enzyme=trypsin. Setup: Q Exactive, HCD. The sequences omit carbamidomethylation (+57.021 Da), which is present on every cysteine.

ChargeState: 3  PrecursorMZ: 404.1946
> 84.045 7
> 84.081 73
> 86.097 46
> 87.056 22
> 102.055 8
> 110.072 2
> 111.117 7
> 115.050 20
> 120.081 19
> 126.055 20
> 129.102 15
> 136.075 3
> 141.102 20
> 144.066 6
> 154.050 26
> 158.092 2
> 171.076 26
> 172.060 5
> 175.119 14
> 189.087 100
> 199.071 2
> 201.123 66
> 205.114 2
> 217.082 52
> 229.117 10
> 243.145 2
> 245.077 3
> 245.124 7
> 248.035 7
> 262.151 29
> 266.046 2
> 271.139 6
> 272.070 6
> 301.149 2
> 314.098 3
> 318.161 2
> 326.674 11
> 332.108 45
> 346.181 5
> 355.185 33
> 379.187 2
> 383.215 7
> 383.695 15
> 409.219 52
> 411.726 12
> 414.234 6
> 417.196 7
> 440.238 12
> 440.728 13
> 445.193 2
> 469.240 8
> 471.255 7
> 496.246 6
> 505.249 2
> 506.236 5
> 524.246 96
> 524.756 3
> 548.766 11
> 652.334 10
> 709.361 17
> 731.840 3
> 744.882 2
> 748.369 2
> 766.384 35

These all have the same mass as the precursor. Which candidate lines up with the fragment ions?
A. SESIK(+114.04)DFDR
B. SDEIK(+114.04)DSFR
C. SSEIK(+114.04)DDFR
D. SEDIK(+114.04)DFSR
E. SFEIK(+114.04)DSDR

Result: D, SEDIK(+114.04)DFSR. For the b and y ions, the match counts are 3 for A, 9 for B, 3 for C, 11 for D and 1 for E.

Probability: 99%
Annotated peaks: y1 175.119, y2 262.151, y3 409.219, y3^2 205.114, y4 524.246, y5 766.384, y5^2 383.695, y6^2 440.238, b2 217.082, b3 332.108, b4 445.193, y1-NH3 158.092, y2-NH3 245.124, y4-H2O 506.236, y5-H2O 748.369, b2-H2O 199.071, b3-H2O 314.098, a2 189.087, a4 417.196, int. DI-CO 201.123, int. DI 229.117, int. ED 245.077, int. DIK(+114.04) 471.255, immonium E-H2O 84.045, immonium L/I 86.097, immonium E 102.055, immonium F 120.081